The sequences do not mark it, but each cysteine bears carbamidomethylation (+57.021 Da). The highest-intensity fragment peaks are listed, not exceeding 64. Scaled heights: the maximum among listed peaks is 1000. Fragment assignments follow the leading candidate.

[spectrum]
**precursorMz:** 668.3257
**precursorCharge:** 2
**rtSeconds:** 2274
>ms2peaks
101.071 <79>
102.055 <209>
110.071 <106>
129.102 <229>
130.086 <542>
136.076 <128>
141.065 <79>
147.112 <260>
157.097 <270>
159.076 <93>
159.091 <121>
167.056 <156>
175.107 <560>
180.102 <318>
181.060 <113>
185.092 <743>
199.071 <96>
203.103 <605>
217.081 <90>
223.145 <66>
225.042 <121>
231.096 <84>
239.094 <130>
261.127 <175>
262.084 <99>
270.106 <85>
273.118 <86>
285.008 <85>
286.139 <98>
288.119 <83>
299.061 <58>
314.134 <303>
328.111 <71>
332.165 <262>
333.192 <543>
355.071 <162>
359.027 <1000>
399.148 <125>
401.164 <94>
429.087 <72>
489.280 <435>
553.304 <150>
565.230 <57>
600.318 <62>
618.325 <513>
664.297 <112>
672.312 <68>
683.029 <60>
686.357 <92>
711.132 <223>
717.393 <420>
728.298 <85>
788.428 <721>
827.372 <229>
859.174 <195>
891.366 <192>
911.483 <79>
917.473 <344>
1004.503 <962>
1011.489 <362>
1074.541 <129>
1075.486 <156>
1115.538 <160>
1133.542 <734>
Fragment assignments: 102.055 = imm E, 129.102 = y(1)-H2O, 130.086 = y(1)-NH3, 147.112 = y(1), 157.097 = internal GV, 159.091 = imm W, 175.107 = a(2), 185.092 = b(2)-H2O, 199.071 = internal ES-H2O, 203.103 = b(2), 217.081 = internal ES, 231.096 = internal TE, 270.106 = internal SEA-H2O, 286.139 = internal VEG, 288.119 = internal SEA, 314.134 = b(3)-H2O, 333.192 = y(2), 401.164 = b(4)-H2O, 489.280 = y(4), 600.318 = y(5)-H2O, 618.325 = y(5), 717.393 = y(6), 788.428 = y(7), 917.473 = y(8), 1004.503 = y(9), 1115.538 = y(10)-H2O, 1133.542 = y(10)
Peptide matches:
#1 TTESEAVEGVWK, probability 0.99
Modified residues: none
Elemental formula: C58H90N14O22
Neutral mass: 1334.637 Da

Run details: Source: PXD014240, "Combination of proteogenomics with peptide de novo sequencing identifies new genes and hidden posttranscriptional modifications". Source species: Sordaria macrospora. Experimental condition: strain: R19027 (wild type); genotype: wild type; genome: PRJNA391581; material: mycelium; time: 7 days; medium: BMM liquid medium; method: trypsin digestion, pH 8. Peptides were produced with trypsin as the protease.